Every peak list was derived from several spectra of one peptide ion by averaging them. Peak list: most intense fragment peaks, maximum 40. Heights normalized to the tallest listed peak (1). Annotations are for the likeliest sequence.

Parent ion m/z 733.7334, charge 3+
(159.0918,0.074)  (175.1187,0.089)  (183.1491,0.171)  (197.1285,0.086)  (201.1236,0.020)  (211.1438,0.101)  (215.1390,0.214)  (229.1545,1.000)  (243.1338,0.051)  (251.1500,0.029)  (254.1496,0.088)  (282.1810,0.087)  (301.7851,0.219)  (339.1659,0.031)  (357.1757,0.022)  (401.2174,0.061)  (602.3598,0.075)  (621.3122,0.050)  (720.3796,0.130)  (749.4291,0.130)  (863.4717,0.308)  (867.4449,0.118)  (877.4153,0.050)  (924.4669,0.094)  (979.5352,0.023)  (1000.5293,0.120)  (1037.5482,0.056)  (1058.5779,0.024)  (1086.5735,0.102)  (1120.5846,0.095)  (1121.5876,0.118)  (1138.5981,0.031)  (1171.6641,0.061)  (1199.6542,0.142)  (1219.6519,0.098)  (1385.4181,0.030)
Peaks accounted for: 175.1187 y1 | 215.1390 a2 | 243.1338 b2 | 339.1659 b3-H2O | 357.1757 b3 | 602.3598 y5 | 749.4291 y6 | 863.4717 y7 | 1000.5293 y8 | 1058.5779 a9 | 1086.5735 b9 | 1171.6641 a10 | 1199.6542 b10
ID: ELNVFRPMVIHNFLQSVR
P(correct): 90%
Alternatives: -
Modified residues: none; Calculated mass: 2198.1783 Da; Explained intensity: 33%; Bonds covered: 8 of 17; Protein match: Fumarate hydratase class II (fumC, P05042); Taxon: Escherichia coli; Order not shown by the fragments: E1-L2, V4-V9, L14-V17

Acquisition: Species sampled: Escherichia coli. Ion dissociation was performed by HCD.